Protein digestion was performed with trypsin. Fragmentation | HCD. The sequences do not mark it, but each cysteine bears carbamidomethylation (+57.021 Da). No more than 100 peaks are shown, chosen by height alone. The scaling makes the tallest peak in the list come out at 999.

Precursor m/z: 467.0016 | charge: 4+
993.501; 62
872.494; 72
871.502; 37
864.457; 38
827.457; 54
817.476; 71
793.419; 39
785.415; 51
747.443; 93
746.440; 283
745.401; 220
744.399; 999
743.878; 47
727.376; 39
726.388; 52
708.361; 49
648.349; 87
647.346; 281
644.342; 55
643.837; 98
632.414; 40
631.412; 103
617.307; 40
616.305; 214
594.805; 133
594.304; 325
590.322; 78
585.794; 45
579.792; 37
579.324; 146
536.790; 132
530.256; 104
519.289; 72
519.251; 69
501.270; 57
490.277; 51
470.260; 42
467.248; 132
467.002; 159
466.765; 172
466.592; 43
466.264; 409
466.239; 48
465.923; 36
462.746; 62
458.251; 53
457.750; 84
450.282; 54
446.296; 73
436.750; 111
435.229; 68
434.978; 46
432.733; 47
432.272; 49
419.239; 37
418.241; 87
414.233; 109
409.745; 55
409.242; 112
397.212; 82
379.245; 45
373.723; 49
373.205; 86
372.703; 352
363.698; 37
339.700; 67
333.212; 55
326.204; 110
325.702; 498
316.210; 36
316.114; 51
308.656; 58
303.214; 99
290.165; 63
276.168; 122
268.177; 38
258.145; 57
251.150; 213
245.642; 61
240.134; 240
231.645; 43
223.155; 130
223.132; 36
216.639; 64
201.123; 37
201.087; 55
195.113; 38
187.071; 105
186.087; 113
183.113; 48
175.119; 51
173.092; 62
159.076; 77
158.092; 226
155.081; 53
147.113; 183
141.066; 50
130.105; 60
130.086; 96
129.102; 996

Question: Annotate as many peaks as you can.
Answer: 129.102 y1-H2O; 130.086 y1-NH3; 130.105 y1-H2O isotope; 147.113 y1; 155.081 int(PG); 159.076 int(DA-CO); 173.092 int(AT); 187.071 int(DA); 201.087 int(AE); 216.639 b4-H2O++; 223.155 a2; 240.134 int(EK-H2O); 251.150 b2; 258.145 int(EK); 290.165 b5++; 303.214 y2; 316.114 int(DAE); 339.700 b6++; 363.698 y7-H2O++; 372.703 y7++; 373.205 y7++ isotope; 379.245 b3; 397.212 b7++; 418.241 y3; 432.272 b4-H2O; 432.733 b8++; 436.750 y8++; 450.282 b4; 462.746 precursor-NH3++++; 467.002 precursor++++; 501.270 y9++; 519.289 y4; 536.790 y10++; 579.324 b5; 585.794 y11-NH3++; 590.322 y5; 594.304 y11++; 594.805 y11++ isotope; 643.837 y12++; 644.342 y12++ isotope; 647.346 y6; 648.349 y6 isotope; 708.361 y13++; 726.388 y7-H2O; 727.376 y7-NH3; 743.878 y14++; 744.399 y7; 745.401 y7 isotope; 793.419 b7; 864.457 b8; 872.494 y8; 993.501 b9

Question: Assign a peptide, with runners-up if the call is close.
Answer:
  HLKAEVDAEKPGATDRK - firm

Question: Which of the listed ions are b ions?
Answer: b2, b3, b4, b5, b6, b7, b8 and b9.

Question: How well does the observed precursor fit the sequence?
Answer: Calculated m/z: 467.0023; error: -1.6 ppm.

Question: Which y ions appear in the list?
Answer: y1, y2, y3, y4, y5, y6, y7, y8, y9, y10, y11, y12, y13 and y14.

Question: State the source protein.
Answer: Rho guanine nucleotide exchange factor 1 (ARHGEF1, Q92888), residues 286 to 302.